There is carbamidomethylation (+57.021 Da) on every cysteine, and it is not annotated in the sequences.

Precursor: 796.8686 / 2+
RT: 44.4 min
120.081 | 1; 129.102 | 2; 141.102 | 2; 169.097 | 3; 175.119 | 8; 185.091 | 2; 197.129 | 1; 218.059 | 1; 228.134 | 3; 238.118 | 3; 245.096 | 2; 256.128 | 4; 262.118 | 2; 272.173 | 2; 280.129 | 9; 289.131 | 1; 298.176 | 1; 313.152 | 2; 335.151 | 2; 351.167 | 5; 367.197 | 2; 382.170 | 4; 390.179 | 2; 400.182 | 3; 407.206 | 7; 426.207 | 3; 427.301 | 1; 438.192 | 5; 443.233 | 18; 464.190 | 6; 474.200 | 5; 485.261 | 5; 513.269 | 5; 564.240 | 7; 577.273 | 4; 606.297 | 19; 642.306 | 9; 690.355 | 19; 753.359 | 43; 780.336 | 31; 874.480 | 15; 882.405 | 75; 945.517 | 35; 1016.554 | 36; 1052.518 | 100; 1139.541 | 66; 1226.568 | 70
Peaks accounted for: 175.119 is y1 +R | 335.151 is y2 +C | 464.190 is y3 +E | 577.273 is y4 +I | 690.355 is y5 +L | 874.480 is y7 +AL | 945.517 is y8 +A | 1016.554 is y9 +A | 218.059 is b2 +GC
Putative IDs:
#1 GCDPM[Oxidation]AAALLIECR | near certain
PTMs: oxidation on M5; Chemical formula: C64H109N19O22S3; Monoisotopic mass: 1591.7157 Da; Bonds covered: 9 of 13; Observed mass: 1591.723 Da; Order not shown by the fragments: G1-C2, D3-M5, A8-L9
Another precursor seems to contribute: QAPASSGIEFYGPNR (2+), giving 443.233 is y4 | 606.297 is y5 | 882.405 is y7 | 1052.518 is y9 | 1139.541 is y10

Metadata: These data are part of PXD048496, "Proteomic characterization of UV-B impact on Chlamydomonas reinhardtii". The sample was taken from Chlamydomonas reinhardtii. Conditions of this sample: material: cells, membrane-enriched pellet; treatment: UV-B; time: 16 h; medium: High Salt Medium. Proteins were proteolysed with trypsin. Tandem mass spectra were obtained on Q Exactive HF.